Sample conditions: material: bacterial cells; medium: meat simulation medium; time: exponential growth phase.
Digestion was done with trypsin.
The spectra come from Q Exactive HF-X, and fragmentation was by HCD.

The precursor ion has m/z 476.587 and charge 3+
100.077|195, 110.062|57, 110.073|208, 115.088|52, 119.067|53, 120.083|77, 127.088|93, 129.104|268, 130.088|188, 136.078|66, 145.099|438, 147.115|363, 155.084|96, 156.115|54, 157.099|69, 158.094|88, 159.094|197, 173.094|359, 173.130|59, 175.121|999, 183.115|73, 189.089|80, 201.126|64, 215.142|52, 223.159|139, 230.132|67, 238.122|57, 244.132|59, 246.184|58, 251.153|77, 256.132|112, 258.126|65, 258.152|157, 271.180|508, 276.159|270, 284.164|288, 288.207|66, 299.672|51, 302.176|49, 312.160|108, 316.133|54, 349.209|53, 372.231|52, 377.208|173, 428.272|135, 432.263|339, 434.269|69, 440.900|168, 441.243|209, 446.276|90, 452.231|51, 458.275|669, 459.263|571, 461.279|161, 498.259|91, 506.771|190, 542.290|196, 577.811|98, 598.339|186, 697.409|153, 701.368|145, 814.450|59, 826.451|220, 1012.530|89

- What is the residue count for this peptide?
  14 amino acid residues.

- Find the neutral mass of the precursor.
  First m/z − 1.00728, then × 3: 1426.739 Da.

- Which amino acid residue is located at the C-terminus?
  Lysine, written K.

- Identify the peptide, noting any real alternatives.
  ATTAAWEVHSGAVK
Confidence in the match: 0.99
Close rivals: -

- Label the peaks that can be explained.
  a2+ = 145.10, y1+ = 147.12, b2+ = 173.09, y1-H2O+ = 129.10, y8+ = 826.45, immonium H = 110.07, immonium W = 159.09, y10++ = 542.29, y9++ = 506.77, y1-NH3+ = 130.09, y6+ = 598.34, y5+ = 461.28, y7+ = 697.41, b3-H2O+ = 256.13, y11++ = 577.81, b2-H2O+ = 155.08, y9-NH3++ = 498.26, y9+ = 1012.53, int. TAA = 244.13, y2+ = 246.18, y7++ = 349.21, y6++ = 299.67

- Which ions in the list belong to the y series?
  y1, y2, y5, y6, y7, y8, y9, y10 and y11.